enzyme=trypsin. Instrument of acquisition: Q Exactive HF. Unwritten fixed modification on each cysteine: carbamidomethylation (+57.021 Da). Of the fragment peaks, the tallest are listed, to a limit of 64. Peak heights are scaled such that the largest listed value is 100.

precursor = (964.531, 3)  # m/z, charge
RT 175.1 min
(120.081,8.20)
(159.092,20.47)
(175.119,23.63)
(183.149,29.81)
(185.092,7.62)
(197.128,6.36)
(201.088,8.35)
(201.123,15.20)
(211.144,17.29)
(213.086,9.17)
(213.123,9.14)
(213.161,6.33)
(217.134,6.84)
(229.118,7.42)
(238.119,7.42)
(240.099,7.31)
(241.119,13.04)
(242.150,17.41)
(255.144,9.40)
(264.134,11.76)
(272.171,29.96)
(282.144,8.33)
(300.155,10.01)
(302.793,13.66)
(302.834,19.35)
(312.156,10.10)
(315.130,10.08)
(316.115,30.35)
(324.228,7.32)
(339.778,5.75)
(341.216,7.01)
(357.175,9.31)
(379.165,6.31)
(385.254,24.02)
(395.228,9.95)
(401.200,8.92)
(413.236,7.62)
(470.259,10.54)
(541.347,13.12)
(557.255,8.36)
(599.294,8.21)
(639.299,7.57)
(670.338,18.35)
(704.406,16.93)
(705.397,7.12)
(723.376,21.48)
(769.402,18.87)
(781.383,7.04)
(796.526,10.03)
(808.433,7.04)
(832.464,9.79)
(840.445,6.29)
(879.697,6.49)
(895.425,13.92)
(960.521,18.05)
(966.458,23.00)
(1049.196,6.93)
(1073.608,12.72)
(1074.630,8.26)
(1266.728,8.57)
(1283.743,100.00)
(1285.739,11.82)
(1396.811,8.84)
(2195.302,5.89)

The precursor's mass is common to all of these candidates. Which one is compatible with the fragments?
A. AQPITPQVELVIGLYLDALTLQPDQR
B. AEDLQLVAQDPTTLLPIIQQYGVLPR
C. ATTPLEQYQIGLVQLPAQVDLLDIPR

Selected: B, AEDLQLVAQDPTTLLPIIQQYGVLPR.

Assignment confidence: 99%
Explained peaks:
175.119  y1
183.149  int(LP-CO)
185.092  int(DP-CO)
201.088  b2
201.123  int(DL-CO)
211.144  int(LP)
213.086  int(DP)
213.161  int(LV)
229.118  int(DL)
242.150  int(LQ)
255.144  y2-NH3
272.171  y2
282.144  int(PTT-H2O)
300.155  int(PTT)
315.130  int(AQD)
316.115  b3
324.228  int(LLP)
341.216  int(QLV)
357.175  int(DLQ)
385.254  y3
413.236  int(PTTL)
470.259  int(DLQL)
541.347  y5
557.255  b5
670.338  b6
704.406  y6
769.402  b7
832.464  y7
840.445  b8
960.521  y8
1073.608  y9
1266.728  y11-NH3
1283.743  y11
1396.811  y12